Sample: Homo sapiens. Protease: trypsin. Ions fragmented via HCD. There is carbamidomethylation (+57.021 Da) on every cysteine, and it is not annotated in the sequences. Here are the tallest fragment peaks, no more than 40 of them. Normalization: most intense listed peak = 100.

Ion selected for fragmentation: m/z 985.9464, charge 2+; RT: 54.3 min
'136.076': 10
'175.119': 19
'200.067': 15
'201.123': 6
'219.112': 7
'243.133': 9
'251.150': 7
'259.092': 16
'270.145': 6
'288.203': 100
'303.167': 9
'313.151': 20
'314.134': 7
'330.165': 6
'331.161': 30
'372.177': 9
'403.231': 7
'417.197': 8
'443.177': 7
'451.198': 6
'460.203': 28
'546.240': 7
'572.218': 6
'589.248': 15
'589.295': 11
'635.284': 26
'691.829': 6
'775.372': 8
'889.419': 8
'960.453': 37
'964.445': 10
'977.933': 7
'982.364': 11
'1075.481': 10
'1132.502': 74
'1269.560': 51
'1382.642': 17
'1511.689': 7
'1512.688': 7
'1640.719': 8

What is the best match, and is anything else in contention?
(carb)-SSLEELHGDANWGEDLR (99%)

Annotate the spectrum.
mz,ion
175.119,y1
200.067,b2-H2O
201.123,int. SL
243.133,int. LE
251.150,int. LH
259.092,int. EE
288.203,y2
303.167,a3
313.151,b3-H2O
330.165,int. SLE
331.161,b3
372.177,int. LEE
403.231,y3
460.203,b4
589.248,b5
589.295,y5
635.284,y11++
691.829,y12++
775.372,y6
889.419,y7
960.453,y8
1075.481,y9
1132.502,y10
1269.560,y11
1382.642,y12
1511.689,y13
1512.688,y13 isotope
1640.719,y14

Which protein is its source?
SUN domain-containing protein 2 (SUN2, Q9UH99), residues 84 to 100.

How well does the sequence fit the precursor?
Calc. m/z 985.9456, error +0.8 ppm.